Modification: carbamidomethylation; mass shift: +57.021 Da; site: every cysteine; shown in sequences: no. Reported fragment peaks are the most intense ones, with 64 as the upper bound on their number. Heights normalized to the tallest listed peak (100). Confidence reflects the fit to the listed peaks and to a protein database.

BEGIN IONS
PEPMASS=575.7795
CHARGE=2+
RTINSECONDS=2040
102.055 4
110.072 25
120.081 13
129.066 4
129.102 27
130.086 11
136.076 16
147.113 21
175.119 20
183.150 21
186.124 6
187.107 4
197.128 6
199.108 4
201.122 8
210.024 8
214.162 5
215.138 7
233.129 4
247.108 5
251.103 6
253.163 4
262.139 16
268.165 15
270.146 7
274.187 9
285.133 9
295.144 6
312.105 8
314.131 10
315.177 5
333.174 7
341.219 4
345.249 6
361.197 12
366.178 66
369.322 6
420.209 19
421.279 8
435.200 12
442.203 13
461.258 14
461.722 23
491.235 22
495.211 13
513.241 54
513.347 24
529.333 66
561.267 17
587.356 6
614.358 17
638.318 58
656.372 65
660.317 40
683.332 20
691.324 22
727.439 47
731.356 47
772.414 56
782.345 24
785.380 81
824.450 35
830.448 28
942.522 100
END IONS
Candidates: {"[Formyl]-TVHFFASADK": 0.90}
Modifications: formylation on the N-terminus
Error: -0.9 ppm
Share of listed intensity explained: 39%
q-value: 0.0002
Observed mass: 1149.544 Da
Order not fixed by the main ion series: T1-V2
Peak annotations:
102.055 → a1
110.072 → imm H
120.081 → imm F
129.102 → y1-H2O
130.086 → y1-NH3
147.113 → y1
201.122 → a2
262.139 → y2
333.174 → y3
366.178 → b3
420.209 → y4
461.722 → y8 2+
513.241 → b4
638.318 → y6
660.317 → b5
731.356 → b6
785.380 → y7

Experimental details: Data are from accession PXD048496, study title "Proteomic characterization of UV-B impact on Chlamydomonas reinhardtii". Organism: Chlamydomonas reinhardtii. Recorded for this sample: material: cells, membrane-enriched pellet; treatment: UV-B; time: 16 h; medium: High Salt Medium. The proteins were cleaved with trypsin. Measurements were performed with Q Exactive HF as the instrument.